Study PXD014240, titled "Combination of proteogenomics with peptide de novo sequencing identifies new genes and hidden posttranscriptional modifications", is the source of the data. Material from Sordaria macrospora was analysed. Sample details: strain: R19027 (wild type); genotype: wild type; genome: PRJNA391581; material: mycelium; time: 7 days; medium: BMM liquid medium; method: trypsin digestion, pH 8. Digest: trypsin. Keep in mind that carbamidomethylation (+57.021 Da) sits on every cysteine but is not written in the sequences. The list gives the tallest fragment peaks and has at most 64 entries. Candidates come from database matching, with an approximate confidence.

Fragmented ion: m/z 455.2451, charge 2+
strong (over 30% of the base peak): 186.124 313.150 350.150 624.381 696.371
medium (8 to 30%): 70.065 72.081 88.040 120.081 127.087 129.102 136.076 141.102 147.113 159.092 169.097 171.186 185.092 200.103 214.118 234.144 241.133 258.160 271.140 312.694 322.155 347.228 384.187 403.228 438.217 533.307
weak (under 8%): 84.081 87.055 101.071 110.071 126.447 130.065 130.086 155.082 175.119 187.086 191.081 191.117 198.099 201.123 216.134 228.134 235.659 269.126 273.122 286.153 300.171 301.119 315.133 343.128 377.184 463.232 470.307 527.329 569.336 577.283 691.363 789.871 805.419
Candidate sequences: {"NVYWLSK": 0.99}
Elemental formula: C44H64N10O11; Calculated mass: 908.4756 Da; Bonds covered: 5 of 6; From protein: Exo-1,4-beta-D-glucosaminidase (SMACR_05835, A0A8S8ZJT7); Location: 769-775; Taxon: Sordaria macrospora; Measured neutral mass: 908.476 Da
Fragment annotation: {"72.08": "imm V", "84.08": "imm K-NH3", "87.06": "a1", "129.10": "y1-H2O", "130.09": "y1-NH3", "136.08": "imm Y", "147.11": "y1", "159.09": "imm W", "186.12": "a2", "214.12": "b2", "216.13": "y2-H2O", "234.14": "y2", "347.23": "y3", "377.18": "b3", "463.23": "internal YWL", "533.31": "y4", "696.37": "y5"}